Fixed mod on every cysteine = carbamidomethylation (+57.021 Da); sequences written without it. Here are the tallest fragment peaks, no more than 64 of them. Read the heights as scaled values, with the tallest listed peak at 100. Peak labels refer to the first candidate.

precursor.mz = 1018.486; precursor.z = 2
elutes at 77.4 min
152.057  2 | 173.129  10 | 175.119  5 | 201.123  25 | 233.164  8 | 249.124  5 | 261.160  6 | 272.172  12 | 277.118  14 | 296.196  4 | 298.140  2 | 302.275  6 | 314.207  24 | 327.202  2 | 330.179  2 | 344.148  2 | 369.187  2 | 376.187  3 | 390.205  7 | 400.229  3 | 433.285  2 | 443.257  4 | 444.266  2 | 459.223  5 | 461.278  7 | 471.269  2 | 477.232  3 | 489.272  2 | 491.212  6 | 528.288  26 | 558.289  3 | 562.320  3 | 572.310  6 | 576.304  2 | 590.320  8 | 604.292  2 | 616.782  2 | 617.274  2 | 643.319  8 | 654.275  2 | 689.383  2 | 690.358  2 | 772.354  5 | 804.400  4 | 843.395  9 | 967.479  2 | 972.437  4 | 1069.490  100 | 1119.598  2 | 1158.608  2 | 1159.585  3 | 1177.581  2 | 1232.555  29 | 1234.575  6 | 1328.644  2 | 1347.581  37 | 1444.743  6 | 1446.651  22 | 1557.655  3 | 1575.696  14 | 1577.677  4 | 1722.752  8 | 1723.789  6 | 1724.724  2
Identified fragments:
a2: 173.13
y1: 175.12
b2: 201.12
internal LF-CO: 233.16
internal FE-CO: 249.12
internal LF: 261.16
y2: 272.17
internal FE: 277.12
b3-H2O: 296.20
internal PEA: 298.14
b3: 314.21
internal EVD: 344.15
internal FEV: 376.19
internal LFE: 390.21
y3: 400.23
b4: 461.28
y4: 471.27
internal LFEV: 489.27
internal FEVD: 491.21
y5: 528.29
a5: 562.32
b5-H2O: 572.31
b5: 590.32
y11 2+: 616.78
y6: 643.32
b6: 689.38
y7: 772.35
y8: 843.40
b8: 967.48
y9: 972.44
y10: 1069.49
y11: 1232.56
y12: 1347.58
y13: 1446.65
y14: 1575.70
y15: 1722.75
Candidates:
- SLLFEVDYPEAEDGAQPR (prob. 99%)
From protein: Matrin-type domain-containing protein (Esi_0081_0065, D8LTA0)
Location: 209-226
Order not shown by the fragments: S1-L2

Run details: Species of origin: Ectocarpus siliculosus. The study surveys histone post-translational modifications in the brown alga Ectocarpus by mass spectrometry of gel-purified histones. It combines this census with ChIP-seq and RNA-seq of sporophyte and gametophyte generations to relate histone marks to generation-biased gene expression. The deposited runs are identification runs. Conditions of this sample: strain: Ec32; material: histones from isolated nuclei; extract: acid-extracted histones, SDS-PAGE gel band, protease digest. Proteolysis was carried out with trypsin. The instrument was Q Exactive HF-X, and the fragmentation method was HCD.